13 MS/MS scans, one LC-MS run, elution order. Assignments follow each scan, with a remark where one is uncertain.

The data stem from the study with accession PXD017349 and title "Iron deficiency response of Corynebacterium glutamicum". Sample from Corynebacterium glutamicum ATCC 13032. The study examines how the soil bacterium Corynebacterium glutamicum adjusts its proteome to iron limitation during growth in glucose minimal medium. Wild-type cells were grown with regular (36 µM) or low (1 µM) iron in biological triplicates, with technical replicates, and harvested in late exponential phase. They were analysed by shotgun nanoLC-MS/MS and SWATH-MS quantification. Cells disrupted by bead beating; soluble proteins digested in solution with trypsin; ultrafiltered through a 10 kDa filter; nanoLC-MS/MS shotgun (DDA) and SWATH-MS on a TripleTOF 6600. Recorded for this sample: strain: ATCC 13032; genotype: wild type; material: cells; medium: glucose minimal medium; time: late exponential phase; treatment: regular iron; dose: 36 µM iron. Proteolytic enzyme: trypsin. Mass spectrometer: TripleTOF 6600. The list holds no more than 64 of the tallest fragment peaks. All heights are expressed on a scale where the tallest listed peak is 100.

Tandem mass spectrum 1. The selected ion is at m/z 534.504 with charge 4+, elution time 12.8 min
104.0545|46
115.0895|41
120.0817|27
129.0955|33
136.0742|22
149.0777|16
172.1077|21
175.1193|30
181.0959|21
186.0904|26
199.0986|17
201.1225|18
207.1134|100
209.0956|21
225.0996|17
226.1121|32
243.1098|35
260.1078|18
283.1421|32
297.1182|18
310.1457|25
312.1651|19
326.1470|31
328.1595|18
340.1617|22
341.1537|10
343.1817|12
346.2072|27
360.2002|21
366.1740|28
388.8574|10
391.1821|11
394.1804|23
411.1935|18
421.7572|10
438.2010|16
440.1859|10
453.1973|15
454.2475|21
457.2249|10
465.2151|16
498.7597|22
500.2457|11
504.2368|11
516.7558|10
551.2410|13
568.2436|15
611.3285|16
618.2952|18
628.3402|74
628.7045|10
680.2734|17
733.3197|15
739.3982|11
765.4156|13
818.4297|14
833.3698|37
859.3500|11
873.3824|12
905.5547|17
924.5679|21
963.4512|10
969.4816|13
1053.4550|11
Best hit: MQNQSHTPETQPQPGQGAAK - 0.60
Assignments: 346.2072 y4, 628.3402 y7, 260.1078 b2, 1053.4550 b9, 201.1225 y2-NH3, 104.0545 immonium M

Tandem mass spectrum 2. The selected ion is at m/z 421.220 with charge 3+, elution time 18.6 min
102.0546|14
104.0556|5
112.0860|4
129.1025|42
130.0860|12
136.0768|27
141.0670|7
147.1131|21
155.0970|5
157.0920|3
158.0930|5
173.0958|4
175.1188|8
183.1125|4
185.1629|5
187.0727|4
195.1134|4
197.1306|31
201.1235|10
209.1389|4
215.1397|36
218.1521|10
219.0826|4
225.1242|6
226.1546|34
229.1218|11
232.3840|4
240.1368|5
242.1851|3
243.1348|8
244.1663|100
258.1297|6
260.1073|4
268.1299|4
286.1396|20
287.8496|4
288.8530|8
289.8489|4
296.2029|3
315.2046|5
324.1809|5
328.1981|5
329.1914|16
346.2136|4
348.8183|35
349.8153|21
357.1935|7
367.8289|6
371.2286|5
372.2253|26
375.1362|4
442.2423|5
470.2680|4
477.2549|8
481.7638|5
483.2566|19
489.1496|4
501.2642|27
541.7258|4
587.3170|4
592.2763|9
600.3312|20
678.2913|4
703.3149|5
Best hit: LKEVAEDMQAK - 0.90
Bond coverage: 7 of 10; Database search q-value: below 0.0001
Assignments: 147.1131 y1, 218.1521 y2, 346.2136 y3, 477.2549 y4, 592.2763 y5, 242.1851 b2, 371.2286 b3, 129.1025 y1-H2O, 130.0860 y1-NH3, 201.1235 y2-NH3, 328.1981 y3-H2O, 703.3149 y6-H2O, 102.0546 immonium E, 104.0556 immonium M

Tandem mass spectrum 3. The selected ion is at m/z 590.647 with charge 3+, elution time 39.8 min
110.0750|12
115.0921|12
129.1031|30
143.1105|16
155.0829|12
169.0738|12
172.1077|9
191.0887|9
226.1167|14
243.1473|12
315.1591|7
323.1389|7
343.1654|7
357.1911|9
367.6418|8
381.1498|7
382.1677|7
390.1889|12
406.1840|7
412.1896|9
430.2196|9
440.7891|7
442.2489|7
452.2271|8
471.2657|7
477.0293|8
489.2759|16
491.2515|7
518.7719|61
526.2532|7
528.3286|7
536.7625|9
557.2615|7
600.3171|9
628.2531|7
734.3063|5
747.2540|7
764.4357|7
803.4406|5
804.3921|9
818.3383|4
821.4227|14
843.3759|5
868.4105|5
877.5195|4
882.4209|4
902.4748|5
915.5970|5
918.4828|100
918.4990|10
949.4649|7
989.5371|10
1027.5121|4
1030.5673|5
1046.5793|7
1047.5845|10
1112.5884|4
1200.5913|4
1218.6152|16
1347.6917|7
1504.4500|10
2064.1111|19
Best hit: VGLGPQGDKPGFQVSQR - 0.90
Bond coverage: 5 of 16; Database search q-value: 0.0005
Assignments: 489.2759 y4, 821.4227 y7, 918.4828 y8, 1046.5793 y9, 1218.6152 y11, 471.2657 y4-H2O, 804.3921 y7-NH3, 129.1031 a2

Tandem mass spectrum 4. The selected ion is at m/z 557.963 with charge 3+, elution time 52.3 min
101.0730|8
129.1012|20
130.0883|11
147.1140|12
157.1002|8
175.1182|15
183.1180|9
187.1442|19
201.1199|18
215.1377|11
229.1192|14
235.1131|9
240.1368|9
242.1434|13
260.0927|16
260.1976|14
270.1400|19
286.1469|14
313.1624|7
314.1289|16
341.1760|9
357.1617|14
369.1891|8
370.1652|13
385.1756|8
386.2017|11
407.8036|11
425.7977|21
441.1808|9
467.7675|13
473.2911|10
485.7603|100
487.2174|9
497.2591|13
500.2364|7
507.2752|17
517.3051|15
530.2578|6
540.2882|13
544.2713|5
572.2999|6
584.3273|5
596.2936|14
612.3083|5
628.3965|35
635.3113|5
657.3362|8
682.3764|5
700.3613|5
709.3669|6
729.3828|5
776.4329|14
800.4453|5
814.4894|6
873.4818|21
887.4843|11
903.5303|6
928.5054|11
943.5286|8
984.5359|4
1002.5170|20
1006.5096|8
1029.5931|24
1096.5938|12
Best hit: AGVSGDAVAAPMQGTVIK - 0.90
Bond coverage: 5 of 17; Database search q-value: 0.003
Assignments: 147.1140 y1, 260.1976 y2, 776.4329 y7, 873.4818 y8, 487.2174 b6, 129.1012 y1-H2O, 130.0883 y1-NH3, 584.3273 y12-H2O 2+

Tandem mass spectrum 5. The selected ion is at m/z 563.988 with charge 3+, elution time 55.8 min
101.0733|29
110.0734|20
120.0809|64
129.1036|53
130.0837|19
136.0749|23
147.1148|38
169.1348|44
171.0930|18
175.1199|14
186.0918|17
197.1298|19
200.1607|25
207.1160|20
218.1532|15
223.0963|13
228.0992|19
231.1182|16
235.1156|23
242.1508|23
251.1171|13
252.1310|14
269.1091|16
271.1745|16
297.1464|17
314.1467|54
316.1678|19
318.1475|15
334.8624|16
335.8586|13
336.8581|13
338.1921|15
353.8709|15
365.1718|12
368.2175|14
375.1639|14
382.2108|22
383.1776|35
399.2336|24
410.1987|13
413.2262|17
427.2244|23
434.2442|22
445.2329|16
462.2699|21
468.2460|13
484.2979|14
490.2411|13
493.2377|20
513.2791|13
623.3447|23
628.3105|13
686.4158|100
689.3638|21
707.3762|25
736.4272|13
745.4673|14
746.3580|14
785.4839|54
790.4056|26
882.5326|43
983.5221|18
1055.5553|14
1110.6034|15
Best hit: KVSFTGSTPVGQQLLK - 0.90
Bond coverage: 6 of 15; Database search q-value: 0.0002
Assignments: 147.1148 y1, 686.4158 y6, 785.4839 y7, 882.5326 y8, 462.2699 b4, 707.3762 b7, 130.0837 y1-NH3, 1110.6034 y11-NH3, 689.3638 b7-H2O, 790.4056 b8-H2O, 314.1467 internal GQQ, 623.3447 internal PVGQQL, 120.0809 immonium F

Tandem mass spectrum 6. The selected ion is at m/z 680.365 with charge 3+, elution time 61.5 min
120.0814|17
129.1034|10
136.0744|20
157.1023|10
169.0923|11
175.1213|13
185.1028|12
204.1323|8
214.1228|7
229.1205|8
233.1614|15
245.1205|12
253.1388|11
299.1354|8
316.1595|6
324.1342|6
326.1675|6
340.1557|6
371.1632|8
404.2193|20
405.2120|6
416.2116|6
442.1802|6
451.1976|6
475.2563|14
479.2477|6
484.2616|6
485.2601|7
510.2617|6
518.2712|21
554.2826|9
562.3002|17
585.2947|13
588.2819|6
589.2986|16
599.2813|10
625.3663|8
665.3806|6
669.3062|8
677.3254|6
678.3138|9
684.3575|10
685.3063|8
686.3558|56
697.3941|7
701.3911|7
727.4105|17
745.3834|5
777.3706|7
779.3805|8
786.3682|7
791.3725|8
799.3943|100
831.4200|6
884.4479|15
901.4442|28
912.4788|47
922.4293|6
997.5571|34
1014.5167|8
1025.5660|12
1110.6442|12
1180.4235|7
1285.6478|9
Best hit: IREGEVDLILNTPAGSAGAR - 0.99
Bond coverage: 10 of 19; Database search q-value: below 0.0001
Assignments: 175.1213 y1, 518.2712 y6, 589.2986 y7, 686.3558 y8, 901.4442 y10, 1014.5167 y11, 585.2947 b5, 684.3575 b6, 799.3943 b7, 912.4788 b8, 1025.5660 b9

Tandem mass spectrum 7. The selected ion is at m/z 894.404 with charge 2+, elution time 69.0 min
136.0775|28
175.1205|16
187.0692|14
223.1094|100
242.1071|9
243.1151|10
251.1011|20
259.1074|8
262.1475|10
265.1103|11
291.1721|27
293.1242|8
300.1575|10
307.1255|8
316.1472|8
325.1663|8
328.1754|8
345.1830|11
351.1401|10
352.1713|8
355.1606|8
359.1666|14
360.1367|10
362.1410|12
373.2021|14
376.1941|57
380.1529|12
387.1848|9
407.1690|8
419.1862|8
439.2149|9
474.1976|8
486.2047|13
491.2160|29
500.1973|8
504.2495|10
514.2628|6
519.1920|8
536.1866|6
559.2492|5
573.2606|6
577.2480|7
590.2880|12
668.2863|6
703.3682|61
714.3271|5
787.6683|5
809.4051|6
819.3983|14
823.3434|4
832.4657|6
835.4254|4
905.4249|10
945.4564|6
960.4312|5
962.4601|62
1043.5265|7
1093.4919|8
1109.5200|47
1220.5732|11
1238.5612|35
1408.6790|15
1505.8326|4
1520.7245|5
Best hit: SYEGLEFGSDLVDNSR - 0.99
Bond coverage: 12 of 15; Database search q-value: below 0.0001
Assignments: 175.1205 y1, 262.1475 y2, 376.1941 y3, 491.2160 y4, 590.2880 y5, 703.3682 y6, 905.4249 y8, 962.4601 y9, 1109.5200 y10, 1238.5612 y11, 1408.6790 y13, 251.1011 b2, 359.1666 y3-NH3, 474.1976 y4-NH3, 573.2606 y5-NH3, 1220.5732 y11-H2O, 362.1410 b3-H2O, 223.1094 a2, 187.0692 internal EG, 316.1472 internal SDL, 136.0775 immonium Y

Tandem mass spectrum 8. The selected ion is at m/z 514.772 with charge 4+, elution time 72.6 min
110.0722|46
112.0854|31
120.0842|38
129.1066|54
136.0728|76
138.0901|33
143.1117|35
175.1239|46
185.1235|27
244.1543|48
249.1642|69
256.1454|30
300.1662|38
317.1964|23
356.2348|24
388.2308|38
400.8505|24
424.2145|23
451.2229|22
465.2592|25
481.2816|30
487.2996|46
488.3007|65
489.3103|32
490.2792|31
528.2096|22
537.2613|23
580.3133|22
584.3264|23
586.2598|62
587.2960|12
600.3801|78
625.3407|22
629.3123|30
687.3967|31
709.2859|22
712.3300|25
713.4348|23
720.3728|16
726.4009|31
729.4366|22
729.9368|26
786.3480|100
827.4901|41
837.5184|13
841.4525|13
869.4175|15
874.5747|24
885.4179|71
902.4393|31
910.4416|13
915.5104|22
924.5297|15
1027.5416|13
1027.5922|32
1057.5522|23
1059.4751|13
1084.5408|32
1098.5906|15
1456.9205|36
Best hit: AERNDAEVKAALDALTAAAR - 0.90
Bond coverage: 6 of 19; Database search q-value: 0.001
Assignments: 317.1964 y3, 388.2308 y4, 586.2598 b5, 786.3480 b7, 885.4179 b8, 1084.5408 b10, 300.1662 y3-NH3, 841.4525 y17-H2O 2+

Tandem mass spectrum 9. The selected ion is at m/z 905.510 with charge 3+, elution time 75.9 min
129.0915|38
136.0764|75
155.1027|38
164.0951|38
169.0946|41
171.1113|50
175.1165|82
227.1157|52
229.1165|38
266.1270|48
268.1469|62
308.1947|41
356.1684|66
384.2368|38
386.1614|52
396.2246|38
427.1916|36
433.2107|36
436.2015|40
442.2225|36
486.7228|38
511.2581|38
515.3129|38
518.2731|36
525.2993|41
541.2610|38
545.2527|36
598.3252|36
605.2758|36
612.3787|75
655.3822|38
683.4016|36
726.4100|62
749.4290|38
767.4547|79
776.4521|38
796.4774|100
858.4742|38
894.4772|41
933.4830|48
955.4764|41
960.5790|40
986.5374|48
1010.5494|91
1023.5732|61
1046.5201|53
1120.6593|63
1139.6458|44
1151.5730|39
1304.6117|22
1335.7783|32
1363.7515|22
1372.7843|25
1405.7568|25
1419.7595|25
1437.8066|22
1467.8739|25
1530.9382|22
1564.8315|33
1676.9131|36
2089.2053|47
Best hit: AVGRELGLPEEIVGRQPFPGPGLGIR - 0.90
Bond coverage: 7 of 25; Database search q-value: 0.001
Assignments: 175.1165 y1, 612.3787 y6, 171.1113 b2, 384.2368 b4, 796.4774 b8, 1363.7515 b13, 1023.5732 b19 2+, 749.4290 y8-NH3

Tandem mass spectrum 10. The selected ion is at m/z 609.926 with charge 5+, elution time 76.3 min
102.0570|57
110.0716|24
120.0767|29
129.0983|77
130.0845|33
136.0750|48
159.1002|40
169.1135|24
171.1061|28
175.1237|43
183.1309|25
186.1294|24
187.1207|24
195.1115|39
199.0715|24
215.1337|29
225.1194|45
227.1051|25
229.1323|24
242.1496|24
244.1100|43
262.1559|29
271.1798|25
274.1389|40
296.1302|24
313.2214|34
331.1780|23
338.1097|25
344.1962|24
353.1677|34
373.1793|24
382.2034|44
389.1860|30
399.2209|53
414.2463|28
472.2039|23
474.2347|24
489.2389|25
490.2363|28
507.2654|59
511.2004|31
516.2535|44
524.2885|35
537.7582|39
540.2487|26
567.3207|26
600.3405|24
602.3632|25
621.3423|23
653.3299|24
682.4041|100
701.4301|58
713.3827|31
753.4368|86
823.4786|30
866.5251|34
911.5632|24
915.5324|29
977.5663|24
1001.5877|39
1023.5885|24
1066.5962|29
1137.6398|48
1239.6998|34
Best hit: TNKYLVEGSENELTTKTAAELAGLIHSR - 0.90
Bond coverage: 8 of 27; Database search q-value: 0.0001
Assignments: 262.1559 y2, 682.4041 y6, 753.4368 y7, 866.5251 y8, 1066.5962 y10, 1137.6398 y11, 344.1962 b3, 507.2654 b4, 977.5663 y9-H2O, 199.0715 b2-NH3, 489.2389 b4-H2O, 490.2363 b4-NH3, 242.1496 internal LAG, 102.0570 immonium E, 110.0716 immonium H, 136.0750 immonium Y

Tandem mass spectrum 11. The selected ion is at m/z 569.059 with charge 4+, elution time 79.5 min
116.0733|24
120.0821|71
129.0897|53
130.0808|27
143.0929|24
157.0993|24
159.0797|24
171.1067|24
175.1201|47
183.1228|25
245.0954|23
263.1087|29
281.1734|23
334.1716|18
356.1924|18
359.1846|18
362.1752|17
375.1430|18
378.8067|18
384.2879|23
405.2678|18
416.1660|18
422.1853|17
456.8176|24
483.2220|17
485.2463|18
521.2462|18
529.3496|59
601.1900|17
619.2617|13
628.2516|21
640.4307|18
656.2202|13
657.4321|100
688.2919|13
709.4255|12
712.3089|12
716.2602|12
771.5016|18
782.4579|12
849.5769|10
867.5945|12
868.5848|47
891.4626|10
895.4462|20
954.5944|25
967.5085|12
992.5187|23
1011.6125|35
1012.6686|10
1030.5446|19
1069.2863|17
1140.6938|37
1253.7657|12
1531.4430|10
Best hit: STFGEDNGIVLEGSPLKGLLAR - 0.90
Bond coverage: 8 of 21; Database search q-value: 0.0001
Assignments: 175.1201 y1, 529.3496 y5, 657.4321 y6, 867.5945 y8, 954.5944 y9, 1011.6125 y10, 1140.6938 y11, 1253.7657 y12, 640.4307 y6-NH3, 120.0821 immonium F

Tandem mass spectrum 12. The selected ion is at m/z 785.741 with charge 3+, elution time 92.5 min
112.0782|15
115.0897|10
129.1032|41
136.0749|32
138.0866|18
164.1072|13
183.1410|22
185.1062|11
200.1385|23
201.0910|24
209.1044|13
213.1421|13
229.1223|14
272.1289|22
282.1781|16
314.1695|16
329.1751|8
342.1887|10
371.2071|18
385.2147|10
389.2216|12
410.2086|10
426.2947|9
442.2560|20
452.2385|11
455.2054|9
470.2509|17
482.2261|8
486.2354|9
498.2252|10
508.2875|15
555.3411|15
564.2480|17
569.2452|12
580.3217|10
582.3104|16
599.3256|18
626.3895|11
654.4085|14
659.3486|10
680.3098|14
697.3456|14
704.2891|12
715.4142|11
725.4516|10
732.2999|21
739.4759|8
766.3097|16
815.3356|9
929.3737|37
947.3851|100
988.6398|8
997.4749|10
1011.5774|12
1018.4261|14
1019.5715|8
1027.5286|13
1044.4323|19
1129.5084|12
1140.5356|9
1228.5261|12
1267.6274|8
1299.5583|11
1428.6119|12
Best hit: YSDGTHATNPLAAEVIAKIEALA - 0.60
Assignments: 732.2999 b7, 947.3851 b9, 1044.4323 b10, 1428.6119 b14, 385.2147 y4-H2O, 626.3895 y6-H2O, 555.3411 y11-H2O 2+, 815.3356 b8-H2O, 929.3737 b9-H2O, 314.1695 internal IEA, 136.0749 immonium Y

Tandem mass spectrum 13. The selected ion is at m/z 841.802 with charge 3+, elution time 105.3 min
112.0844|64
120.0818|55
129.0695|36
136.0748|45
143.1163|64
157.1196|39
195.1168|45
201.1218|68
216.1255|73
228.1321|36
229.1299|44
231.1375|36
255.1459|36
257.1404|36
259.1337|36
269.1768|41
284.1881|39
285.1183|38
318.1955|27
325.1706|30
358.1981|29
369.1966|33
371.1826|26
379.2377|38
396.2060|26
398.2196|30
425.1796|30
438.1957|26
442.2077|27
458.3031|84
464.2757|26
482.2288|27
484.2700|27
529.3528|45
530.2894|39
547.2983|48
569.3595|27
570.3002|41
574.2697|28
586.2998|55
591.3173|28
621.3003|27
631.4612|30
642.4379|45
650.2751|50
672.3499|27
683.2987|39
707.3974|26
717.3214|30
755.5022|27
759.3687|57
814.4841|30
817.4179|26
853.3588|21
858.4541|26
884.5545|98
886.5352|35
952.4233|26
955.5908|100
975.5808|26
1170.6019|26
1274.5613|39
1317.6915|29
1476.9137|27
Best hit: LNVEAASKEEVDALVAEILGIIRA - 0.90
Bond coverage: 7 of 23; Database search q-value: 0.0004
Assignments: 529.3528 y5, 642.4379 y6, 755.5022 y7, 884.5545 y8, 955.5908 y9, 228.1321 b2, 1170.6019 b11, 229.1299 y2-NH3, 398.2196 b8-H2O 2+